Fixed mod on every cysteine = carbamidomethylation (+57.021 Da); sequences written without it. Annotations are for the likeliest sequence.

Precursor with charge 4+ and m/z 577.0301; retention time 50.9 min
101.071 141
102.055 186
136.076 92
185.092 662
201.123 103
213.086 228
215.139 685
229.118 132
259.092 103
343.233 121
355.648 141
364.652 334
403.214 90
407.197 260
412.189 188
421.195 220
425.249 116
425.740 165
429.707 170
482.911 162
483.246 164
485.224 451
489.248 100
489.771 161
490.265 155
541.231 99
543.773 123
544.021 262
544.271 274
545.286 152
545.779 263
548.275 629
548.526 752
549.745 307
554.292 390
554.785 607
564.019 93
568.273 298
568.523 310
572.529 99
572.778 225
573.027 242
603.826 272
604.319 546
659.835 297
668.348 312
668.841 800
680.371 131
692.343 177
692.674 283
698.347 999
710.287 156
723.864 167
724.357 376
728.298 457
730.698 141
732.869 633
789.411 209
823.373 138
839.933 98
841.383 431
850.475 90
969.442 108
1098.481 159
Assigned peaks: [(101.071, "Imm-Q"), (102.055, "Imm-E"), (136.076, "Imm-Y"), (185.092, "a2"), (201.123, "int(EV-CO)"), (213.086, "b2"), (215.139, "y2"), (229.118, "int(EV)"), (259.092, "int(EE)"), (343.233, "y3"), (355.648, "b7-H2O^2+"), (364.652, "b7^2+"), (403.214, "y11^3+"), (412.189, "b8-H2O^2+"), (421.195, "b8^2+"), (425.740, "y8^2+"), (485.224, "b9^2+"), (490.265, "y9^2+"), (541.231, "b10-NH3^2+"), (545.779, "y10-H2O^2+"), (548.275, "y20^4+"), (548.526, "y20^4+ M+1"), (549.745, "b10^2+"), (554.785, "y10^2+"), (572.529, "p-H2O^4+"), (572.778, "p-NH3^4+"), (573.027, "p-NH3^4+ M+1"), (604.319, "y11^2+"), (659.835, "y12-H2O^2+"), (668.841, "y12^2+"), (680.371, "y6"), (698.347, "y19^3+"), (710.287, "b7-H2O"), (723.864, "y13-H2O^2+"), (724.357, "y13-NH3^2+"), (728.298, "b7"), (730.698, "y20^3+"), (732.869, "y13^2+"), (789.411, "y14^2+"), (823.373, "b8-H2O"), (839.933, "y15^2+"), (841.383, "b8"), (850.475, "y8"), (969.442, "b9"), (1098.481, "b10")]
Sequence: DPGGHYTLQEVEEGLAQ(+0.98)HKPV
Assignment confidence: 99%
Modified residues: deamidation on Q17
Chemical formula: C101H153N27O35
Monoisotopic mass: 2304.1022 Da
Intensity explained: 77%
Cleavages seen: 13 of 20
Protein match: Alanine--glyoxylate aminotransferase (AGXT, P21549)
Residues: 129-149
Protein's organism: Homo sapiens
Measured neutral mass: 2304.091 Da

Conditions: organism=Homo sapiens. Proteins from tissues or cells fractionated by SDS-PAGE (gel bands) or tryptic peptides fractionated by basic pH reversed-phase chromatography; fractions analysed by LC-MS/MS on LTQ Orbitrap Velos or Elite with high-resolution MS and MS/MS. Experimental condition: clinical group: histologically normal; time: adult; material: liver; extract: basic reversed-phase peptide fractionation; method: basic reversed-phase fractionation, LTQ Orbitrap Velos; fraction: 15. MS/MS fragmentation: HCD.